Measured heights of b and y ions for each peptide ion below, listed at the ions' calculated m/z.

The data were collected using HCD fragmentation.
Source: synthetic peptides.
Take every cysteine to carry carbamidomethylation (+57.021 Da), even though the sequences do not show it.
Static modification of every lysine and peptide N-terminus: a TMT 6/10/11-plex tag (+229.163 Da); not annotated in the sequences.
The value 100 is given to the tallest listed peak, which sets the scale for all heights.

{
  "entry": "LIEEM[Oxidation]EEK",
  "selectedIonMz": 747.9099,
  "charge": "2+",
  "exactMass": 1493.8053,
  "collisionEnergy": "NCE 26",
  "msms": [[1152.566, 53, "y7"], [1119.544, 27, "b7"], [1039.482, 47, "y6"], [990.502, 18, "b6"], [910.439, 35, "y5"], [861.459, 8, "b5"], [781.396, 21, "y4"], [714.424, 44, "b4"], [634.361, 23, "y3"], [585.381, 62, "b3"], [505.318, 41, "y2"], [456.338, 67, "b2"], [376.276, 62, "y1"], [343.254, 100, "b1"]]
}

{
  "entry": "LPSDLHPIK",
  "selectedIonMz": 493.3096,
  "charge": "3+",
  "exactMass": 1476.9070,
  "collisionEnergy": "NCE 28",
  "msms": [[892.509, 6, "b6"], [755.450, 37, "b5"], [642.366, 43, "b4"], [586.413, 100, "y3"], [568.337, 4, "y8++"], [551.827, 1, "b8++"], [495.285, 3, "b7++"], [489.360, 9, "y2"], [446.758, 47, "b6++"], [418.781, 28, "y5++"], [376.276, 14, "y1"], [362.239, 11, "y4++"], [343.254, 7, "b1"], [293.710, 35, "y3++"]]
}

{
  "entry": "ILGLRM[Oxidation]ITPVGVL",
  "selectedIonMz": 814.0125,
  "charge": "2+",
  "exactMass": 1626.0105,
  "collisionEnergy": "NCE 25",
  "msms": [[1396.855, 1, "b11"], [1339.833, 1, "b10"], [1284.771, 5, "y12"], [1171.687, 3, "y11"], [1143.712, 10, "b8"], [1042.664, 3, "b7"], [748.465, 100, "b12++"], [698.931, 26, "b11++"], [698.445, 2, "y7"], [670.420, 34, "b10++"], [626.444, 2, "b4"], [620.886, 1, "b9++"], [585.361, 4, "y6"], [572.360, 9, "b8++"], [521.836, 2, "b7++"], [513.360, 2, "b3"], [484.313, 21, "y5"], [456.338, 9, "b2"], [343.254, 14, "b1"], [288.192, 1, "y3"], [231.170, 2, "y2"]]
}

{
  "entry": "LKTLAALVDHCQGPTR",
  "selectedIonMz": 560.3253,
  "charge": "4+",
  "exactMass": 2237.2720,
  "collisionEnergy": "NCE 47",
  "msms": [[1069.484, 1, "y9"], [1056.718, 4, "b6"], [985.681, 4, "b5"], [970.416, 4, "y8"], [914.644, 2, "b4"], [855.389, 10, "y7"], [801.560, 2, "b3"], [718.330, 28, "y6"], [700.512, 2, "b2"], [692.452, 16, "b9++"], [634.939, 3, "b8++"], [585.405, 23, "b7++"], [558.299, 15, "y5"], [528.863, 86, "b6++"], [507.657, 2, "b10+++"], [493.344, 100, "b5++"], [457.826, 58, "b4++"], [430.241, 29, "y4"], [428.198, 4, "y7++"], [401.284, 26, "b3++"], [373.219, 8, "y3"], [350.760, 6, "b2++"], [343.254, 10, "b1"], [276.167, 2, "y2"], [187.113, 1, "y3++"], [175.119, 23, "y1"]]
}

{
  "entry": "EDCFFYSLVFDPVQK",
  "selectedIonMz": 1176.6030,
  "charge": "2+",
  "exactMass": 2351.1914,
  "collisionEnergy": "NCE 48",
  "msms": [[1291.587, 1, "b8"], [1178.503, 7, "b7"], [1091.471, 12, "b6"], [928.407, 34, "b5"], [815.482, 1, "y5"], [781.339, 48, "b4"], [700.456, 20, "y4"], [634.270, 64, "b3"], [603.403, 6, "y3"], [504.334, 21, "y2"], [474.240, 100, "b2"], [376.276, 26, "y1"], [359.213, 30, "b1"]]
}

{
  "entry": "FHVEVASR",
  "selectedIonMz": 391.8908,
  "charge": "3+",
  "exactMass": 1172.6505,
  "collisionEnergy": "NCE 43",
  "msms": [[742.409, 1, "b4"], [660.367, 4, "y6"], [613.366, 1, "b3"], [561.299, 23, "y5"], [514.298, 49, "b2"], [432.257, 26, "y4"], [377.239, 100, "b1"], [371.708, 2, "b4++"], [333.188, 18, "y3"], [307.187, 1, "b3++"], [262.151, 8, "y2"], [257.652, 11, "b2++"], [175.119, 33, "y1"]]
}

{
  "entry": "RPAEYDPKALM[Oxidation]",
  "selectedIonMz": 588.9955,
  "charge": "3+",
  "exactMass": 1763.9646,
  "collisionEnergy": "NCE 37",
  "msms": [[1058.547, 1, "b7"], [961.494, 23, "b6"], [846.467, 2, "b5"], [804.485, 6, "y5"], [800.467, 1, "b10++"], [743.925, 7, "b9++"], [708.406, 10, "b8++"], [683.404, 4, "b4"], [529.777, 2, "b7++"], [481.251, 100, "b6++"], [423.737, 3, "b5++"], [386.271, 9, "b1"], [342.206, 9, "b4++"], [279.137, 3, "y2"], [193.639, 1, "b1++"], [166.053, 9, "y1"]]
}

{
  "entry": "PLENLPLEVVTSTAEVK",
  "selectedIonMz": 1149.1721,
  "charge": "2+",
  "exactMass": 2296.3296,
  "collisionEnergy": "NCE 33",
  "msms": [[1971.121, 1, "y16"], [1922.068, 3, "b16"], [1858.037, 3, "y15"], [1823.000, 6, "b15"], [1728.995, 7, "y14"], [1693.957, 2, "b14"], [1622.920, 2, "b13"], [1614.952, 8, "y13"], [1521.873, 2, "b12"], [1501.867, 71, "y12"], [1434.841, 7, "b11"], [1404.815, 4, "y11"], [1333.793, 16, "b10"], [1291.731, 10, "y10"], [1234.724, 22, "b9"], [1162.688, 16, "y9"], [1135.656, 29, "b8"], [1063.620, 20, "y8"], [1006.613, 11, "b7"], [964.551, 29, "y7"], [893.529, 6, "b6"], [863.504, 20, "y6"], [796.477, 100, "b5"], [776.472, 14, "y5"], [683.393, 98, "b4"], [675.424, 17, "y4"], [604.387, 18, "y3"], [569.350, 40, "b3"], [475.344, 32, "y2"], [440.307, 20, "b2"], [376.276, 50, "y1"], [327.223, 1, "b1"]]
}

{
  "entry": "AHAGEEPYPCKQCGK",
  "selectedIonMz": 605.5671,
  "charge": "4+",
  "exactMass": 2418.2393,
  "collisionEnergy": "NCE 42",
  "msms": [[1335.728, 1, "y7"], [1084.526, 2, "b8"], [824.410, 15, "b6"], [798.426, 11, "y9++"], [749.899, 9, "y8++"], [721.386, 6, "y4"], [695.367, 20, "b5"], [668.367, 100, "y7++"], [619.841, 21, "y6++"], [593.328, 12, "y3"], [566.325, 15, "b4"], [539.826, 12, "y5++"], [509.303, 20, "b3"], [461.235, 20, "b7++"], [445.914, 11, "y7+++"], [438.266, 49, "b2"], [433.297, 15, "y2"], [412.709, 30, "b6++"], [376.276, 5, "y1"], [348.187, 43, "b5++"], [301.207, 18, "b1"], [283.666, 34, "b4++"], [255.155, 15, "b3++"], [219.637, 26, "b2++"]]
}

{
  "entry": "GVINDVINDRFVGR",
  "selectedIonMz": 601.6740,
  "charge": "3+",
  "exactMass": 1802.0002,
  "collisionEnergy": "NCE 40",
  "msms": [[1169.636, 3, "b9"], [1075.601, 1, "y9"], [1054.609, 1, "b8"], [976.532, 1, "y8"], [940.567, 3, "b7"], [863.448, 2, "y7"], [827.482, 17, "b6"], [814.952, 7, "b13++"], [758.915, 2, "y13++"], [736.907, 2, "b11++"], [728.414, 100, "b5"], [709.381, 6, "y12++"], [663.372, 5, "b10++"], [652.839, 3, "y11++"], [634.378, 6, "y5"], [613.387, 17, "b4"], [595.817, 2, "y10++"], [538.304, 49, "y9++"], [499.344, 26, "b3"], [488.770, 3, "y8++"], [478.277, 21, "y4"], [432.228, 3, "y7++"], [386.260, 38, "b2"], [375.206, 4, "y6++"], [331.209, 7, "y3"], [317.693, 34, "y5++"], [287.192, 12, "b1"], [232.140, 11, "y2"], [175.119, 22, "y1"]]
}

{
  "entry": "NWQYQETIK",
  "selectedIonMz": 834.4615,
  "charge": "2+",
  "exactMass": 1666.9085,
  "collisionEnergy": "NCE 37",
  "msms": [[1324.710, 9, "y8"], [1292.647, 6, "b8"], [1179.563, 14, "b7"], [1138.631, 10, "y7"], [1078.516, 32, "b6"], [1010.572, 32, "y6"], [949.473, 28, "b5"], [847.509, 20, "y5"], [821.414, 39, "b4"], [719.450, 30, "y4"], [658.351, 70, "b3"], [590.407, 41, "y3"], [530.292, 45, "b2"], [489.360, 24, "y2"], [376.276, 86, "y1"], [344.213, 100, "b1"]]
}

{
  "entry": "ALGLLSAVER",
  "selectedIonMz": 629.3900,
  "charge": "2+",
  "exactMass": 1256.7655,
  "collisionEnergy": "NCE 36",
  "msms": [[1083.661, 35, "b9"], [957.573, 61, "y9"], [954.619, 31, "b8"], [855.550, 55, "b7"], [844.489, 56, "y8"], [787.467, 12, "y7"], [784.513, 38, "b6"], [697.481, 45, "b5"], [674.383, 16, "y6"], [584.397, 65, "b4"], [561.299, 13, "y5"], [474.267, 7, "y4"], [471.313, 26, "b3"], [414.291, 33, "b2"], [403.230, 4, "y3"], [304.162, 8, "y2"], [301.207, 66, "b1"], [175.119, 100, "y1"]]
}